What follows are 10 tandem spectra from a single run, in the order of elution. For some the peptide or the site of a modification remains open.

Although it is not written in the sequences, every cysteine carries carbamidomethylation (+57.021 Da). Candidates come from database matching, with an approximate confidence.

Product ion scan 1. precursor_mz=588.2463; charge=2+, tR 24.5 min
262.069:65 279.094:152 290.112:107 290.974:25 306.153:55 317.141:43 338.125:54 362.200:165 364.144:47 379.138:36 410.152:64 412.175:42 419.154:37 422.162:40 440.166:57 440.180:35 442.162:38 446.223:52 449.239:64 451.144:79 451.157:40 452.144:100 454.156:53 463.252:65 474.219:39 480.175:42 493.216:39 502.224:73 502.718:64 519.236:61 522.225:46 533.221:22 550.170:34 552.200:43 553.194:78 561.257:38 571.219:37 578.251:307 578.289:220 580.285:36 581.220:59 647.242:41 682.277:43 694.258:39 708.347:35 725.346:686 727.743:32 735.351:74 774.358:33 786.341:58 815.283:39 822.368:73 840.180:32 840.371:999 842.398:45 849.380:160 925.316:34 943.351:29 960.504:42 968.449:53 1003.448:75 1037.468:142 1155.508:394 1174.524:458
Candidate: DGYDFDTQSK
Confidence in the match: firm, 99%
Other possibilities: none
Molecular formula: C50H70N12O21
Share of listed intensity explained: 42%
Bond coverage: 6 of 9
Order not shown by the fragments: D1-G2, Q8-K10
Ions assigned:
m/z 362.200: y3
m/z 412.175: y7-NH3^2
m/z 446.223: y4-NH3
m/z 451.144: b4
m/z 463.252: y4
m/z 493.216: y8-H2O^2
m/z 502.224: y8^2
m/z 522.225: y9-NH3^2
m/z 561.257: y5-NH3
m/z 578.289: y5
m/z 725.346: y6
m/z 822.368: y7-H2O
m/z 840.371: y7
m/z 925.316: b8-NH3
m/z 1003.448: y8

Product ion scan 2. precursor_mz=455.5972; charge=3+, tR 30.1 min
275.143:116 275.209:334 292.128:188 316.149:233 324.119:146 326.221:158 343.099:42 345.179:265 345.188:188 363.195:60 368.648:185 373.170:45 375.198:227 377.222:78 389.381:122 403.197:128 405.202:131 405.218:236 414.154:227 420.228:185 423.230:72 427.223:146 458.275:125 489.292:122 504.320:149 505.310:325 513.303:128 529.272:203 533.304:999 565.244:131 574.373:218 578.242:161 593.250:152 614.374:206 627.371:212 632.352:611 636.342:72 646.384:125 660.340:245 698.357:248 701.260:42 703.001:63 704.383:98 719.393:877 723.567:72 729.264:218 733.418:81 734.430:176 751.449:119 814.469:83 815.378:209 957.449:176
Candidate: KYAGIISEVEKK
Confidence in the match: good, 90%
Other possibilities: none
Molecular formula: C62H105N15O19
Share of listed intensity explained: 45%
Bond coverage: 6 of 11
Order not shown by the fragments: K1-A3, E8-E10
Ions assigned:
m/z 275.143: b2-NH3
m/z 275.209: y2
m/z 292.128: internal YAG
m/z 316.149: internal SEV
m/z 345.188: b3-H2O
m/z 363.195: b3
m/z 403.197: b4-NH3
m/z 420.228: b4
m/z 423.230: b8-NH3^2
m/z 505.310: a5
m/z 533.304: b5
m/z 632.352: y5
m/z 646.384: b6
m/z 719.393: y6
m/z 733.418: b7
m/z 814.469: y7-H2O

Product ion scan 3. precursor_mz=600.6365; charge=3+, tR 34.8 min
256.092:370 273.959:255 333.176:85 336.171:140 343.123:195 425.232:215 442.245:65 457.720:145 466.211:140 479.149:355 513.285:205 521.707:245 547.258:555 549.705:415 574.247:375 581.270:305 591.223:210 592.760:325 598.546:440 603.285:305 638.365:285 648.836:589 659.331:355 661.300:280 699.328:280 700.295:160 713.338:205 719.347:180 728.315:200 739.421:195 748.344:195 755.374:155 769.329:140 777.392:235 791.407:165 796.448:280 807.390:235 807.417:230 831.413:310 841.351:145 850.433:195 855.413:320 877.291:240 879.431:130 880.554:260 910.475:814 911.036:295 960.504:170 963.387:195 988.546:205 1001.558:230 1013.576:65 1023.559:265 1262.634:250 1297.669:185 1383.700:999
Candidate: SVMVSSGEINGTPVHASK
Confidence in the match: good, 90%
Other possibilities: none
Molecular formula: C75H126N22O27S
Share of listed intensity explained: 25%
Bond coverage: 9 of 17
Order not shown by the fragments: S1-V2, M3-V4, S6-E8, P13-V14, H15-K18
Ions assigned:
m/z 442.245: y4
m/z 638.365: y6
m/z 648.836: y13^2
m/z 739.421: y7
m/z 796.448: y8
m/z 807.390: y16^2
m/z 910.475: y9
m/z 1023.559: y10
m/z 1383.700: y14

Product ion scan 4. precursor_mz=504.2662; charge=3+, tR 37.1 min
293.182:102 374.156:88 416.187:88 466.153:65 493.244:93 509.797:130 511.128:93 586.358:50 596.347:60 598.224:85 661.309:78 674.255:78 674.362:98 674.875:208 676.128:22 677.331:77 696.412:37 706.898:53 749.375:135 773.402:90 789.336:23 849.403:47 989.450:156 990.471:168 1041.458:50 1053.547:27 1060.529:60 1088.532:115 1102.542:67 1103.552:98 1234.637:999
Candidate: YLSEYRNPELVK
Confidence in the match: good, 90%
Other possibilities: none
Molecular formula: C69H107N17O21
Share of listed intensity explained: 38%
Bond coverage: 4 of 11
Order not shown by the fragments: S3-E4, Y5-N7, P8-K12
Ions assigned:
m/z 293.182: y5^2
m/z 509.797: y8^2
m/z 674.362: y11^2
m/z 1234.637: y10

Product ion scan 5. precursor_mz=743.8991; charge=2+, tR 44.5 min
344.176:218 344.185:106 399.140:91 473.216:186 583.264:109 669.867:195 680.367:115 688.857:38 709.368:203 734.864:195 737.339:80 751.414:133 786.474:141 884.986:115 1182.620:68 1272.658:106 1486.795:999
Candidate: LTEELDFKLNHK
Confidence in the match: good, 90%
Other possibilities: none
Molecular formula: C67H107N17O21
Share of listed intensity explained: 50%
Bond coverage: 4 of 11
Order not shown by the fragments: L1-T2, L5-D6, F7-K12
Ions assigned:
m/z 344.185: b3
m/z 473.216: b4
m/z 786.474: y6
m/z 1272.658: y10
m/z 1486.795: precursor

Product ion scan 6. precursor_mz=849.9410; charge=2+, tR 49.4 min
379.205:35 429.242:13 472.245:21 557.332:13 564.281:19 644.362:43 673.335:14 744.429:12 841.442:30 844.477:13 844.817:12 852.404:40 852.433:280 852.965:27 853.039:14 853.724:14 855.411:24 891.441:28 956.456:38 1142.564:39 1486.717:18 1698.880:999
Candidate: LVSEKSVTGSFGQGFR
Confidence in the match: firm, 99%
Other possibilities: none
Molecular formula: C75H119N21O24
Share of listed intensity explained: 74%
Bond coverage: 8 of 15
Order not shown by the fragments: L1-V2, S3-E4, G9-F11, G12-Q13, G14-R16
Ions assigned:
m/z 379.205: y3
m/z 429.242: b4
m/z 557.332: b5
m/z 564.281: y5
m/z 644.362: b6
m/z 841.442: precursor-NH3^2
m/z 844.477: b8
m/z 855.411: y8
m/z 956.456: y9
m/z 1142.564: y11
m/z 1486.717: y14
m/z 1698.880: precursor

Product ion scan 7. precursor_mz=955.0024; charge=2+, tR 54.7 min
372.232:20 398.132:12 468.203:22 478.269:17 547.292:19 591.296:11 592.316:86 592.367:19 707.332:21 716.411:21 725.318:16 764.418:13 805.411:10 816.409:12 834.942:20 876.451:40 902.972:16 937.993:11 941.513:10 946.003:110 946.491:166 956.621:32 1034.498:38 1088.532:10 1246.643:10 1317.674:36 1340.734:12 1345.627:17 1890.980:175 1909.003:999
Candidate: QINHVGLITEVNSDEIK
Confidence in the match: tentative, 60%
Other possibilities: anything else [tentative, 40%]
Ions assigned:
m/z 591.296: y5
m/z 592.316: b5
m/z 816.409: b15-H2O^2
m/z 946.003: precursor-H2O^2
m/z 946.491: precursor-NH3^2
m/z 1034.498: y9
m/z 1317.674: y12
m/z 1909.003: precursor

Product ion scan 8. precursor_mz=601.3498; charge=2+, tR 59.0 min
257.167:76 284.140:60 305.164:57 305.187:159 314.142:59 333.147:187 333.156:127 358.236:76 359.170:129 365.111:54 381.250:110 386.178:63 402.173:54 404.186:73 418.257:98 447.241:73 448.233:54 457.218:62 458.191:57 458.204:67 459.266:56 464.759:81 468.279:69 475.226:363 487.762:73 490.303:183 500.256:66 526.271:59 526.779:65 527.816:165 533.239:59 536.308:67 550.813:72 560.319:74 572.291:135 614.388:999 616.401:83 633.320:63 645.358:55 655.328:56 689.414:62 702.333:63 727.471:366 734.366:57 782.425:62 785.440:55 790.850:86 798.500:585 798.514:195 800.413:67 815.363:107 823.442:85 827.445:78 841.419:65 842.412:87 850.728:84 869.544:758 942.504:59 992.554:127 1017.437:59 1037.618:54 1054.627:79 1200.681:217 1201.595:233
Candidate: VFGNGLLEKPK
Confidence in the match: tentative, 55%
Other possibilities: FVGNGLLEKPK [speculative, 5%]; anything else [tentative, 40%]
Ions assigned (top candidate):
m/z 457.218: b5-H2O
m/z 458.204: b5-NH3
m/z 468.279: internal LEKP
m/z 475.226: b5
m/z 614.388: y5
m/z 727.471: y6

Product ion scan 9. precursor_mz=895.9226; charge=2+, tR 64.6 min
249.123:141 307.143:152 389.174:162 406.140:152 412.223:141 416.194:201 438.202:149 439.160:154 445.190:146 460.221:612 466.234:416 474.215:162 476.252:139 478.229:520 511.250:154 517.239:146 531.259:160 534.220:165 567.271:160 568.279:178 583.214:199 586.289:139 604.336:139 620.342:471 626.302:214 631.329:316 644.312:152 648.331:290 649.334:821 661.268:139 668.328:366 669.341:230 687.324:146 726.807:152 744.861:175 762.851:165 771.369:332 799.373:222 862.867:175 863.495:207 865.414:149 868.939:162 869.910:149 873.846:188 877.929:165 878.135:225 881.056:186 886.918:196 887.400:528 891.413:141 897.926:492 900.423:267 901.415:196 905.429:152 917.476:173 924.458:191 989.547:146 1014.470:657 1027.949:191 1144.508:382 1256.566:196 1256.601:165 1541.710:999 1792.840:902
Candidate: TTFAGGIENTETSTAYK
Confidence in the match: good, 90%
Other possibilities: none
Molecular formula: C77H119N19O30
Share of listed intensity explained: 23%
Bond coverage: 6 of 16
Order not shown by the fragments: T1-G5, E11-K17
Ions assigned:
m/z 460.221: b5-H2O
m/z 478.229: b5
m/z 517.239: b6-H2O
m/z 648.331: b7
m/z 799.373: y7
m/z 886.918: precursor-H2O^2
m/z 887.400: precursor-NH3^2
m/z 891.413: b9
m/z 900.423: y8
m/z 1014.470: y9
m/z 1256.601: y11

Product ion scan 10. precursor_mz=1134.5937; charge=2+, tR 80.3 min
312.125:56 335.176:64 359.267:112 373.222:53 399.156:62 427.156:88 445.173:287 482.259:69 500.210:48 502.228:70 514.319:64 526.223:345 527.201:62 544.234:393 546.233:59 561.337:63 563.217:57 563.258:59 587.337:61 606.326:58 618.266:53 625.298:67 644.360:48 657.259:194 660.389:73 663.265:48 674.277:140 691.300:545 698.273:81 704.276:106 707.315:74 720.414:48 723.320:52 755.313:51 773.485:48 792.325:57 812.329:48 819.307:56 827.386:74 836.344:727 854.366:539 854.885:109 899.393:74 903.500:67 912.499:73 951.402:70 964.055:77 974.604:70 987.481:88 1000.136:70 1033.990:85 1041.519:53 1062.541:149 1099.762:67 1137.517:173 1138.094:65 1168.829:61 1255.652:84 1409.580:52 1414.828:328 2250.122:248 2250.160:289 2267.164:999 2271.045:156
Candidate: DNNTVFYPSVGTSIIVSDIVK
Confidence in the match: good, 90%
Other possibilities: none
Molecular formula: C102H162N24O34
Share of listed intensity explained: 46%
Bond coverage: 9 of 20
Order not shown by the fragments: D1-T4, S9-V10, G11-I14, V16-D18, I19-K21
Ions assigned:
m/z 359.267: y3
m/z 427.156: b4-H2O
m/z 445.173: b4
m/z 526.223: b5-H2O
m/z 527.201: b5-NH3
m/z 544.234: b5
m/z 660.389: y6
m/z 674.277: b6-NH3
m/z 691.300: b6
m/z 773.485: y7
m/z 836.344: b7-H2O
m/z 854.366: b7
m/z 903.500: y17-H2O^2
m/z 912.499: y17^2
m/z 951.402: b8
m/z 1137.517: b10
m/z 1414.828: y14

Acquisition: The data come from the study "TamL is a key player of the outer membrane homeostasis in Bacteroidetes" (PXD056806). The sample comes from Flavobacterium johnsoniae. Recorded for this sample: medium: CYE medium. The sample was digested using trypsin. The peptides were measured on timsTOF Pro.